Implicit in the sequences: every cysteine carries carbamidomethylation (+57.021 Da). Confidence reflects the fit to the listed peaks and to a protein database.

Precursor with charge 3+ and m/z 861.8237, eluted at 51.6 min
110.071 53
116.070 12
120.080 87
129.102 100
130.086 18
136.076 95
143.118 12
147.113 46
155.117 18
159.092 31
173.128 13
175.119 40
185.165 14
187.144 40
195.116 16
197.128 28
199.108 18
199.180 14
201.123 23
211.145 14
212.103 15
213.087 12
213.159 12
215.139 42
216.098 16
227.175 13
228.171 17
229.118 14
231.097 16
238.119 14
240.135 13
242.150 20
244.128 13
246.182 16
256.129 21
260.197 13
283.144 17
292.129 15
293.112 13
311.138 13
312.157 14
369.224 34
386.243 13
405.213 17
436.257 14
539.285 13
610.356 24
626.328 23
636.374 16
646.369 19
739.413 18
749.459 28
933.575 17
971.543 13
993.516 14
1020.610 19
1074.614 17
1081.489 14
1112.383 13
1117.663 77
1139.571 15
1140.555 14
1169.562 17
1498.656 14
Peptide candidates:
1) ITINKKDITEYFPSAILQYVVK - 0.90
Calculated mass: 2582.4360 Da
Precursor mass error: +5.1 ppm
Matched intensity: 49%
Bonds covered: 9 of 21
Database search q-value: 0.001
Taxon: Prevotella intermedia
Neutral mass: 2582.449 Da
Order not fixed by the main ion series: I1-T2, I3-F12, A15-I16, Q18-Y19
Marked peaks:
120.080,immonium F
129.102,y1-H2O
130.086,y1-NH3
136.076,immonium Y
147.113,y1
173.128,y3(2+)
187.144,a2
197.128,b2-H2O
215.139,b2
228.171,y2-H2O
238.119,internal PSA-H2O
246.182,y2
256.129,internal PSA
405.213,internal LQY
610.356,internal PSAILQ
636.374,y5
749.459,y6
933.575,y8
1020.610,y9
1117.663,y10

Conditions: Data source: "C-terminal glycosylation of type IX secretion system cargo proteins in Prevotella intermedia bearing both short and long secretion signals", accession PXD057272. Species of origin: Prevotella intermedia ATCC 25611 = DSM 20706. Sample details: strain: ATCC 25611; medium: brain-heart infusion and tryptic soy broth with hemin, vitamin K and cysteine; time: 24 h growth. Protease for the digest: trypsin. Mass spectrometer: Orbitrap Fusion Lumos.